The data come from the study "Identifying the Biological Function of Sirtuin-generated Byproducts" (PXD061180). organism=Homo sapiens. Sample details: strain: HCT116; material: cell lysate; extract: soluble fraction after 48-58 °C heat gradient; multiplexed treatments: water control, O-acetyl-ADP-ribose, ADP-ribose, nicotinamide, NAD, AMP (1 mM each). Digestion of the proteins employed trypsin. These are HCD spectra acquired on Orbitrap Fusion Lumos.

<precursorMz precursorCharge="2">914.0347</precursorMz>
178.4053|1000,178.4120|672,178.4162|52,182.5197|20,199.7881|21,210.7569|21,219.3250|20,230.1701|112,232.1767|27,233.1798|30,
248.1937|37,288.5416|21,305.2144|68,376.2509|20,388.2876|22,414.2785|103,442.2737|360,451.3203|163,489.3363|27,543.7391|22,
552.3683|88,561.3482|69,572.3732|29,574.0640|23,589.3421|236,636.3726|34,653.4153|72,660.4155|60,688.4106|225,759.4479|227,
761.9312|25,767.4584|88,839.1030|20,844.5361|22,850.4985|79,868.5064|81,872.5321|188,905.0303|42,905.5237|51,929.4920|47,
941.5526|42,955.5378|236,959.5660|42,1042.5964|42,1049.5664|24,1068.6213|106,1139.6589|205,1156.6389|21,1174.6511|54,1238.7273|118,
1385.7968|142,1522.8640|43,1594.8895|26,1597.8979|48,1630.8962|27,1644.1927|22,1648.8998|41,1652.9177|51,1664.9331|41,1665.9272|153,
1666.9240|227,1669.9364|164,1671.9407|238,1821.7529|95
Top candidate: (+304.21)-HFVALSTNTTK(+304.21) - 99%
Modifications: a TMTpro tag on the N-terminus and a TMTpro tag on K11
Chemical formula: C70[13C]14H137N17[15N]4O23
Monoisotopic mass: 1826.0547 Da
Mass error: +0.1 ppm
Explained intensity: 48%
Bond coverage: 10 of 10
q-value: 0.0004
Measured neutral mass: 1826.055 Da
Residues the ladder does not order: none
Peaks accounted for: 305.21 [whole tag]; 414.28 [a1]; 442.27 [b1]; 451.32 [y1]; 552.37 [y2]; 561.35 [a2]; 589.34 [b2]; 653.42 [y3]; 660.42 [a3]; 688.41 [b3]; 759.45 [b4]; 767.46 [y4]; 844.54 [a5]; 850.50 [y5-H2O]; 868.51 [y5]; 872.53 [b5]; 905.03 [precursor-H2O^2]; 905.52 [precursor-NH3^2]; 941.55 [b6-H2O]; 955.54 [y6]; 959.57 [b6]; 1042.60 [b7-H2O]; 1068.62 [y7]; 1139.66 [y8]; 1156.64 [b8-H2O]; 1174.65 [b8]; 1238.73 [y9]; 1385.80 [y10]